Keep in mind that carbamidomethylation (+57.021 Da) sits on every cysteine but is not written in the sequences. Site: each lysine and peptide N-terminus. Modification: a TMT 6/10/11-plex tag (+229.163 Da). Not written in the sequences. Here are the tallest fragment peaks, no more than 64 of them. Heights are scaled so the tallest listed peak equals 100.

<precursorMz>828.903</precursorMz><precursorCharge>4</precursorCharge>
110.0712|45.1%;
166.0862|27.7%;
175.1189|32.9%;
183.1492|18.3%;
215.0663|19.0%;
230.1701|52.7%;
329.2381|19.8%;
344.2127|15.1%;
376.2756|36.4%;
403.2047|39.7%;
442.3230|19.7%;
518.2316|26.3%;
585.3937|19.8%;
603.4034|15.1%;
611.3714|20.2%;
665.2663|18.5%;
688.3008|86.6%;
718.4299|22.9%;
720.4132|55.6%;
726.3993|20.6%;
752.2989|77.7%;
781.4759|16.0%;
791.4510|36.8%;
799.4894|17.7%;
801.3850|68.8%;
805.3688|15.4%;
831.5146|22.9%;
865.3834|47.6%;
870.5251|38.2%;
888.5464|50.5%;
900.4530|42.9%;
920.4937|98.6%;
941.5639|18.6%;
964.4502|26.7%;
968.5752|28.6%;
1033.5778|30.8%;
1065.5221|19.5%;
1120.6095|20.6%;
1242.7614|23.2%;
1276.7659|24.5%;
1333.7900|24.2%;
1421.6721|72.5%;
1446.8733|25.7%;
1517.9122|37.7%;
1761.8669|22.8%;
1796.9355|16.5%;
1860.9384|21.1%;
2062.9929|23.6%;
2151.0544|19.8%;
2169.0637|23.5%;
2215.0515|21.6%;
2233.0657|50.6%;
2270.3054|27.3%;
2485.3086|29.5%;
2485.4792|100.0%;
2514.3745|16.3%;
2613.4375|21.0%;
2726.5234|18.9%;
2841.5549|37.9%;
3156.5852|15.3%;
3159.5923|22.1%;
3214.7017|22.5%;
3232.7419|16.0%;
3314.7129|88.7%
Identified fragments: nothing assigned
Hits: no reliable match
Precursor neutral mass: 3311.583 Da

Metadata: Organism of origin: Homo sapiens. Biopsies lysed in 8 M urea, homogenized, reduced/alkylated, trypsin digested, TMT-11plex labelled and pooled; offline reverse-phase fractionation (discovery cohort); TiO2 phosphopeptide enrichment; Easy nLC 1200 nanoflow LC on Q Exactive HF-X, HCD; MaxQuant search. Recorded for this sample: material: esophageal biopsy; multiplexed: Barrett's esophagus, paired adjacent normal and non-Barrett's control biopsies. Proteins were digested with trypsin. The mass spectrometer used for acquisition was Q Exactive HF-X. Fragments with a clear isotope pattern were recalculated as singly charged ions.